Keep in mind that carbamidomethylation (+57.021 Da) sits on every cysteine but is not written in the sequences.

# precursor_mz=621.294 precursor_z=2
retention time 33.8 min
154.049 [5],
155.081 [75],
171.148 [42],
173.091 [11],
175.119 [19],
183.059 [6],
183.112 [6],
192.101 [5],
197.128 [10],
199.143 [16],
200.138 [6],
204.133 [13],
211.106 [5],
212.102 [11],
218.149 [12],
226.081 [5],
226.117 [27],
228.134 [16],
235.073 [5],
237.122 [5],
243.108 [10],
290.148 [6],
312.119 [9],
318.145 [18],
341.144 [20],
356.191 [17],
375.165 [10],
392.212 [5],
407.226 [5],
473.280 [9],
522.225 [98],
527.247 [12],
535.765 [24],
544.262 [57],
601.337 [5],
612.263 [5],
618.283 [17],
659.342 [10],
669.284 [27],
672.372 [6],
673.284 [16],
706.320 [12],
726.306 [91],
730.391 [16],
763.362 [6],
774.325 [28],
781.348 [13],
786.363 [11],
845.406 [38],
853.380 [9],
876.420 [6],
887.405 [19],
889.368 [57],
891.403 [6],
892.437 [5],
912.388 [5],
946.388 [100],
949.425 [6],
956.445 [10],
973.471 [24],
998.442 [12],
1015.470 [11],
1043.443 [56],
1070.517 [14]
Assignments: 218.149 = y2+; 392.212 = y4+; 612.263 = y6+; 669.284 = y7+; 726.306 = y8+; 889.368 = y9+; 946.388 = y10+; 1043.443 = y11+; 522.225 = y11++; 199.143 = b2+; 200.138 = y2-H2O+; 171.148 = a2+; 155.081 = internal PG; 197.128 = internal VP; 318.145 = internal PGY; 375.165 = internal PGYG
Putative peptide: VVPGYGGGM(diox)SSAK, 0.90
Mods: dioxidation on M9
Formula: C52H84N14O19S
Theoretical neutral mass: 1240.5758 Da
Observed mass: 1240.573 Da
Order taken from the database: G8-M9, A12-K13

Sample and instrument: Digestion: trypsin. Instrument of acquisition: Q Exactive.